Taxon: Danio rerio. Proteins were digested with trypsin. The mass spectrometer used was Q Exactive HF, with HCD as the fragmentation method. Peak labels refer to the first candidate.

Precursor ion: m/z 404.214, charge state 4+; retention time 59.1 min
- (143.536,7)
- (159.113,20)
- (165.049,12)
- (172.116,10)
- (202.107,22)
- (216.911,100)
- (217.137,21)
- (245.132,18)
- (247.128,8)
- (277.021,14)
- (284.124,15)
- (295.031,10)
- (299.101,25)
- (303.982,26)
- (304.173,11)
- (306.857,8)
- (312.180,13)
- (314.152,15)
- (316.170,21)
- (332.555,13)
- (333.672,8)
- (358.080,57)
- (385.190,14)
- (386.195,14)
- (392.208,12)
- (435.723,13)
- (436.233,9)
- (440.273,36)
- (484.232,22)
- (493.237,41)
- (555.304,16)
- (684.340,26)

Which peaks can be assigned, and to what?
y3 (440.273) | y4 (555.304) | y5 (684.340) | y6(2+) (392.208) | y7(2+) (435.723) | y8(2+) (493.237) | b2 (245.132) | b3 (316.170) | y5-H2O(2+) (333.672) | y8-H2O(2+) (484.232) | a2 (217.137)

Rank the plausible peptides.
MIALSIDSVEDHRK (prob. 0.99)

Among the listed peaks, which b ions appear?
b2 and b3.

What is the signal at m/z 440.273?
m/z 440.273 is identified as y3, representing the last 3 residues (HRK), charge 1+.

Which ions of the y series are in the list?
y3, y4, y5, y6, y7 and y8.

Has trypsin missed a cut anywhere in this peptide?
1, namely after R13.